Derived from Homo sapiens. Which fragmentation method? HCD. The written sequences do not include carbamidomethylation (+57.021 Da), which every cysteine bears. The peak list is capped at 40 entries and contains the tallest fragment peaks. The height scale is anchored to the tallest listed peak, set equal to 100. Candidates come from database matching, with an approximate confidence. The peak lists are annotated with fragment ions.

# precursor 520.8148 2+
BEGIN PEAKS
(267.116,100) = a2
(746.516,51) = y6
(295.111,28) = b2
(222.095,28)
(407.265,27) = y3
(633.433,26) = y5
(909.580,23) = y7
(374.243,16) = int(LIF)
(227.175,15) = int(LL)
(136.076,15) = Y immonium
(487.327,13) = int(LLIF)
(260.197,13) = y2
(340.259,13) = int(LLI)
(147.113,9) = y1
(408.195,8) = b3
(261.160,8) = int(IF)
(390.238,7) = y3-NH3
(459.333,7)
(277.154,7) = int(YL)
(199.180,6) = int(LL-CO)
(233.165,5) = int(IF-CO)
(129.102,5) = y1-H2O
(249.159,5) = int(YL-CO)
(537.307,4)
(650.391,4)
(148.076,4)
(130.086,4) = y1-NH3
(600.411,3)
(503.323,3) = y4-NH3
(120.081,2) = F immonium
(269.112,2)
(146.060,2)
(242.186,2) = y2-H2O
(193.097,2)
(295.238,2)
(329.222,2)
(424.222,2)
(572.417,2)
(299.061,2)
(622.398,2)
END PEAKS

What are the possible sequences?
MYLLIFLK
ID confidence: 99%

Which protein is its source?
Ubiquitin-like-conjugating enzyme ATG3 (ATG3, Q9NT62), residues 288 to 295.